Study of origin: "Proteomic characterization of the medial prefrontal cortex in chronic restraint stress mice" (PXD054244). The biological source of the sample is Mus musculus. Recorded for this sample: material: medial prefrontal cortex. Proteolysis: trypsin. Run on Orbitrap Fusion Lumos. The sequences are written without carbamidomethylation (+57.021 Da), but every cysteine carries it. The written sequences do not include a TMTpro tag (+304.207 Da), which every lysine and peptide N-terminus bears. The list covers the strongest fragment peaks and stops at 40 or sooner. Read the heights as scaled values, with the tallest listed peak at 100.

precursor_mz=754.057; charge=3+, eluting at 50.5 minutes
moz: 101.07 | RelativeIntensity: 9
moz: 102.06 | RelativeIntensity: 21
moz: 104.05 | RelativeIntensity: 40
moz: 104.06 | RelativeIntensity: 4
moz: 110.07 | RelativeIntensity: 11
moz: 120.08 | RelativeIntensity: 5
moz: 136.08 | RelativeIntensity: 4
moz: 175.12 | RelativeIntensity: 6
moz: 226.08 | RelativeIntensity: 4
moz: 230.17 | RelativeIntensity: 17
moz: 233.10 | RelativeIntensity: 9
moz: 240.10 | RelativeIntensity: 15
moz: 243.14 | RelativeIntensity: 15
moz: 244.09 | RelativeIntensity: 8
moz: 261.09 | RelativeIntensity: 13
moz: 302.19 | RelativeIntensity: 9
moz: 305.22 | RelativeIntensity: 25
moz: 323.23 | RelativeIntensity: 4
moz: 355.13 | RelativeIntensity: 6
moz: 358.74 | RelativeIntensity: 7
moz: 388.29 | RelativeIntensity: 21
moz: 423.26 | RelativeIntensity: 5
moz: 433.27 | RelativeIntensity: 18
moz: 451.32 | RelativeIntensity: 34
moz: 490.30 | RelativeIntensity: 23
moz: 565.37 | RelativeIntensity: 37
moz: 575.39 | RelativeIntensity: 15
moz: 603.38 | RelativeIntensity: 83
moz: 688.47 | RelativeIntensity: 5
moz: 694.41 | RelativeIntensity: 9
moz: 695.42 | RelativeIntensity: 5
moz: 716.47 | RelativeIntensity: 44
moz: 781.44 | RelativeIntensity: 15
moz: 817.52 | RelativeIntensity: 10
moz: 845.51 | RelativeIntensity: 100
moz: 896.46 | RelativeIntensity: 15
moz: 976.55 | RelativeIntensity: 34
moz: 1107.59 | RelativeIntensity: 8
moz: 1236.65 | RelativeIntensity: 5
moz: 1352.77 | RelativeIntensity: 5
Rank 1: QGLLEMMEQDSENK
Match confidence: near certain, 99%
PTMs: only the fixed ones
Theoretical neutral mass: 2259.1372 Da
Bond coverage: 13 of 13
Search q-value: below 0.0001
Source protein: Phosphatase and actin regulator 3 (Phactr3, Q8BYK5)
Position in protein: 110-123
Species: Mus musculus
Order taken from the database: none
Peak assignments: immonium Q 101.07, immonium E 102.06, immonium M 104.05, internal EM-28 233.10, internal LE 243.14, internal QD 244.09, internal EM 261.09, cleaved tag 305.22, b1 433.27, y1 451.32, b2 490.30, y2 565.37, a3 575.39, b3 603.38, a4 688.47, y3 694.41, b4 716.47, y4 781.44, a5 817.52, b5 845.51, y5 896.46, b6 976.55, b7 1107.59, b8 1236.65